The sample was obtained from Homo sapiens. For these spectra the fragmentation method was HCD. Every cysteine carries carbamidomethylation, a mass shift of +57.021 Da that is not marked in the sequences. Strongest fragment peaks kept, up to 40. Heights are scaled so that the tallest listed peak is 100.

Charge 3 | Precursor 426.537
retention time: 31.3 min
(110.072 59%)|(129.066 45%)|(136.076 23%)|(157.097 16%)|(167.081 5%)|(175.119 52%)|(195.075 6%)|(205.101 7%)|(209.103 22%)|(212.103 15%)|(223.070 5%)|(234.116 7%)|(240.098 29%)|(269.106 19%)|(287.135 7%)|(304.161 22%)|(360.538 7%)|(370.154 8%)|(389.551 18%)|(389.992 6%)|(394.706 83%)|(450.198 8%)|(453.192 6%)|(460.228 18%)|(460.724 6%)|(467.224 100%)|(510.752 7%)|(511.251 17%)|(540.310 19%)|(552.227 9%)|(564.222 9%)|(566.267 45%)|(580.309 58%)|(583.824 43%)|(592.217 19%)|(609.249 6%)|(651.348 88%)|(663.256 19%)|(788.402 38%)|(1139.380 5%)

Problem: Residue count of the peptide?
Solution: 10 residues.

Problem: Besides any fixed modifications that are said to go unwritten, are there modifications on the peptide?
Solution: No, there is none to report.

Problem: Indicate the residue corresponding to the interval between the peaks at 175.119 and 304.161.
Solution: Difference 129.042, in line with glutamate (E) (residue mass 129.043).

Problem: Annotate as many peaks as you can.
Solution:
- 110.07: H immonium
- 136.08: Y immonium
- 175.12: y1
- 209.10: int(HA)
- 234.12: y3++
- 240.10: b2-H2O
- 269.11: int(MH)
- 287.14: y2-NH3
- 304.16: y2
- 370.15: int(TMH)
- 394.71: y6++
- 450.20: y3-NH3
- 460.23: y7++
- 467.22: y3
- 510.75: y8++
- 566.27: y9-NH3++
- 580.31: y4
- 609.25: b5-H2O
- 651.35: y5
- 788.40: y6

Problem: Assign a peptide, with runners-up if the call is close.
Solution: EQTMHAIYER 99%

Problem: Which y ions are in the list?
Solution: y1, y2, y3, y4, y5, y6, y7 and y8.

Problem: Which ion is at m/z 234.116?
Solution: The ion y3++ accounts for m/z 234.116: the last 3 residues (YER), charge 2+.